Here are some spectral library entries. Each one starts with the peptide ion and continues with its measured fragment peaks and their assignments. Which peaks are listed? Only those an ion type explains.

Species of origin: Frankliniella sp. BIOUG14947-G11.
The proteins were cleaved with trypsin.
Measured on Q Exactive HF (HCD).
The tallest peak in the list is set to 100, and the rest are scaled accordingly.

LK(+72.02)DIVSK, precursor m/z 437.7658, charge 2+
129.10  99 = y1-H2O
130.09  29 = y1-NH3
147.11  53 = y1
234.15  66 = y2
286.21  55 = a2
314.21  42 = b2
333.21  38 = y3
429.23  60 = b3
561.33  100 = y5
761.44  89 = y6
Confidence: strong, 90%

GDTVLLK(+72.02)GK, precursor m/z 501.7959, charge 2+
129.10  13 = y1-H2O
130.09  6 = y1-NH3
145.06  5 = a2
147.11  12 = y1
173.06  7 = b2
204.13  20 = y2
256.09  22 = b3-H2O
274.10  26 = b3
314.21  15 = internal-TVL
345.18  7 = a4
355.16  21 = b4-H2O
373.17  9 = b4
404.25  45 = y3
427.29  15 = internal-LLK(+72.02)
492.79  5 = prec-H2O²⁺
517.33  45 = y4
630.42  100 = y5
729.49  22 = y6
830.54  6 = y7
Confidence: strong, 90%